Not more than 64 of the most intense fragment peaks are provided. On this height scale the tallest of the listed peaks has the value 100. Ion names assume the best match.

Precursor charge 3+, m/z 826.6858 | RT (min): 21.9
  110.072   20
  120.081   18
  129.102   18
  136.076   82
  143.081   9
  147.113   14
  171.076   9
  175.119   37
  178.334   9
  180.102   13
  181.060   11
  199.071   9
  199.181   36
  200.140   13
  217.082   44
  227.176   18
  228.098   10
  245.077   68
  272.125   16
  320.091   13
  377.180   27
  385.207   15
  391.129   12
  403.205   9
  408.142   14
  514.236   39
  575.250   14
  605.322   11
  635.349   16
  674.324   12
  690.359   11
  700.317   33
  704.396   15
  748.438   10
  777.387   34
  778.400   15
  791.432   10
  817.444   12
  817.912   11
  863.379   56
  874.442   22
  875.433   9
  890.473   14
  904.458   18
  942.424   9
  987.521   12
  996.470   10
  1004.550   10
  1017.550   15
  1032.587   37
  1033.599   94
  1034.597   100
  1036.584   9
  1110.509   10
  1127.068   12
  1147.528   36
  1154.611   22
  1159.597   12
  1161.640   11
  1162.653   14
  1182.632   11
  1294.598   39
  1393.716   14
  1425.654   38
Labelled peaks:
175.119 → y1 +R
377.180 → y3 +SD
514.236 → y4 +H
700.317 → y5 +W
863.379 → y6 +Y
1147.528 → y9 +NGI
1294.598 → y10 +F
245.077 → b2 +DE
408.142 → b3 +Y
217.082 → a2
110.072 → Imm-H
120.081 → Imm-F
136.076 → Imm-Y
Interpretation: DEYSTASNGGAMFNGIYWHSDR, 90%
Modified residues: none; Chemical formula: C107H148N30O37S; Theoretical neutral mass: 2477.0342 Da; Precursor error: +0.5 ppm; From protein: Outer membrane protein OmpK (VC_2305, Q9KPR1); Location: 238-259; Measured neutral mass: 2477.036 Da; Order not fixed by the main ion series: D1-E2, S4-M12, N14-I16, S20-D21
Probable second peptide in the scan: IM[Oxidation]SFTALTVVGDGNGR, charge 2, m/z 827.42; its peaks: y4 403.205, y6 575.250, y7 674.324, y9 874.442, y10 987.521, y14 1393.716

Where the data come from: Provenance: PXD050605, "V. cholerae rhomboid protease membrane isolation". Sample source (organism): Vibrio cholerae O1 biovar El Tor str. N16961. Recorded for this sample: strain: N16961; material: membrane fraction; fraction: gel band 10. The proteins had been digested by trypsin. The instrument used was Orbitrap Fusion Lumos.